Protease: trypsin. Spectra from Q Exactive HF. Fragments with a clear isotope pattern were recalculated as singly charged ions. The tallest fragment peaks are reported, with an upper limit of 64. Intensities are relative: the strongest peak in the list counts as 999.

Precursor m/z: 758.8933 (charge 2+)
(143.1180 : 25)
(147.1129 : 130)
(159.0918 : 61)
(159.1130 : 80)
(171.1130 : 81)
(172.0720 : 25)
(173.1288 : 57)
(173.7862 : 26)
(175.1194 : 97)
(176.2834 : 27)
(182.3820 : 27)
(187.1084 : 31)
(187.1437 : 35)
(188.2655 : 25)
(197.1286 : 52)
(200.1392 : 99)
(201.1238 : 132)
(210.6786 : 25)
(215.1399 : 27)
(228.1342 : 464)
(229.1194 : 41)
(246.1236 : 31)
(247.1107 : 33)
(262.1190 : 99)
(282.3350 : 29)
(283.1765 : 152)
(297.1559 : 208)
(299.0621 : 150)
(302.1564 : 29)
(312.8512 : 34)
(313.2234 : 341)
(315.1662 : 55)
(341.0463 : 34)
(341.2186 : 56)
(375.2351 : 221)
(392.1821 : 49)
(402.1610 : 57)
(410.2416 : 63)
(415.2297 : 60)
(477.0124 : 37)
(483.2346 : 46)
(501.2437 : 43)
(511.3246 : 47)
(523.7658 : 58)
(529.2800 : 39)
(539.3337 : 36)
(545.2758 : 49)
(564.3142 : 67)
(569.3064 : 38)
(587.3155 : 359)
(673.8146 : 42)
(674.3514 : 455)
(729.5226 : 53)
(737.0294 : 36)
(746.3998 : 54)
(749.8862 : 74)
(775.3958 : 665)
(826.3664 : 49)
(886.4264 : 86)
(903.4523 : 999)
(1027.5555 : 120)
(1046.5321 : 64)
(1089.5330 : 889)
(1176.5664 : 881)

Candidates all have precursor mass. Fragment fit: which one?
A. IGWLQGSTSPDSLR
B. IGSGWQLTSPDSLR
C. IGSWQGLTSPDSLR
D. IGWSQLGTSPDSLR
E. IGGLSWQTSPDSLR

It's E: IGGLSWQTSPDSLR. Totals of matched b and y ions: 6 for A, 8 for B, 6 for C, 6 for D and 12 for E.

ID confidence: 0.99
Fragment matches: a(2) = 143.1180, W immonium = 159.0918, b(2) = 171.1130, int. LS-28 = 173.1288, y(1) = 175.1194, a(3) = 200.1392, int. LS = 201.1238, b(3) = 228.1342, a(4) = 313.2234, int. GGLS = 315.1662, b(4) = 341.2186, y(3) = 375.2351, b(5)-18 = 410.2416, y(9)^2 = 545.2758, y(5)-18 = 569.3064, y(5) = 587.3155, y(6) = 674.3514, prec-18^2 = 749.8862, y(7) = 775.3958, y(8)-17 = 886.4264, y(8) = 903.4523, y(9) = 1089.5330, y(10) = 1176.5664